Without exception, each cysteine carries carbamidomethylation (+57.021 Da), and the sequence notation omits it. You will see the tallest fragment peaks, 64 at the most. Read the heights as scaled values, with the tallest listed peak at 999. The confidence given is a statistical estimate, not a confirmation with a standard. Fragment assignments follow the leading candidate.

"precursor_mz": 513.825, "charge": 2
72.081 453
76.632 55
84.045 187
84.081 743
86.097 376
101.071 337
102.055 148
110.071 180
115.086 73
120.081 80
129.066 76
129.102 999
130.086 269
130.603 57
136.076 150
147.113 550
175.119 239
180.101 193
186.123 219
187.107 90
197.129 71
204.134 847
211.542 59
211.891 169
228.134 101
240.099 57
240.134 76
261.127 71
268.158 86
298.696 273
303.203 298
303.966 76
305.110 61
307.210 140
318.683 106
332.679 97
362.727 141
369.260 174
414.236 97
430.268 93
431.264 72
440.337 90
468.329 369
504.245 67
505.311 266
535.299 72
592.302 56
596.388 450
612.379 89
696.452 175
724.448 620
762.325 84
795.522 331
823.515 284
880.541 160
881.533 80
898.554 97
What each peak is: y1 +K at 147.113 | y2 +G at 204.134 | y3 +V at 303.203 | y4 +Q at 431.264 | b3 +RLV at 369.260 | b4 +V at 468.329 | b5 +Q at 596.388 | b5²⁺ at 298.696 | b6 +Q at 724.448 | b6²⁺ at 362.727 | b7 +V at 823.515 | b8 +G at 880.541 | y1-H2O at 129.102 | y1-NH3 at 130.086 | y2-H2O at 186.123 | y2-NH3 at 187.107 | y4-NH3 at 414.236 | a4 at 440.337 | a6 at 696.452 | a7 at 795.522 | prec-NH3²⁺ at 505.311 | internal VQ at 228.134 | imm V at 72.081 | imm Q-NH3 at 84.045 | imm K-NH3 at 84.081 | imm L/I at 86.097 | imm Q at 101.071
Ranked matches: {"RLVVQQVGK": "very high"}
Molecular formula: C45H83N15O12; Calculated mass: 1025.6346 Da; Matched intensity: 75%; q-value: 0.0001; Source protein: Obscurin (Obscn, A2AAJ9); Location: 2023-2031; Precursor neutral mass: 1025.635 Da

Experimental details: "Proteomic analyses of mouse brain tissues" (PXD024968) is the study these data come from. The specimen is from Mus musculus. The study examines brain proteome changes in a creatine transporter (Slc6a8) knockout mouse model of creatine transporter deficiency and the effect of intranasal dodecyl creatine ester treatment. Label-free proteomics was done on cortex, hippocampus, cerebellum, brain stem and muscle from wild-type, vehicle-treated knockout and treated knockout mice (8 per group). This run set holds vehicle-treated knockout and wild-type mice. Peptides were produced with trypsin as the protease. Setup: Q Exactive HF, HCD.